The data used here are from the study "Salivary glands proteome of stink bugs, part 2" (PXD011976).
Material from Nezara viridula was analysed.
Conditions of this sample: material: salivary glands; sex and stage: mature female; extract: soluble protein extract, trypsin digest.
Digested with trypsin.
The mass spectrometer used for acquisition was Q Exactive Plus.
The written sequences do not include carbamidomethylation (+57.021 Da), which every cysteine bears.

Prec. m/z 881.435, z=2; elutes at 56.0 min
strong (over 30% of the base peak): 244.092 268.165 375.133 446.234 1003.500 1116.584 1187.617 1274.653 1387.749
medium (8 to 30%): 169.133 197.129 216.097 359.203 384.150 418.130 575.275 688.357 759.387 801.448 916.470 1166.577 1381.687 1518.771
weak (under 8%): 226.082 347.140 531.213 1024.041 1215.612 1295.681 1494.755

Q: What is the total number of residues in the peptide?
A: It contains 16 residues.

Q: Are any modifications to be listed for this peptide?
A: Negative.

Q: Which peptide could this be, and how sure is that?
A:
1. NEMISALSDLLESPSR	0.99

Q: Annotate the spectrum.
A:
- a2, 216.10
- b2-18, 226.08
- b2, 244.09
- a3, 347.14
- y3, 359.20
- b3, 375.13
- y4, 446.23
- y5, 575.28
- y6, 688.36
- y7, 801.45
- y8, 916.47
- y9, 1003.50
- y10, 1116.58
- y12, 1274.65
- y13, 1387.75
- y14, 1518.77

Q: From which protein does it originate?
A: Nuclear pore protein (NEZAVI_LOCUS61, A0A9P0DZZ3), residues 348 to 363.

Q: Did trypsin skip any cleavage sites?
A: None were missed.

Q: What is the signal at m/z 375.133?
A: At m/z 375.133 the ion is b3, which denotes the first 3 residues (NEM), charge 1+.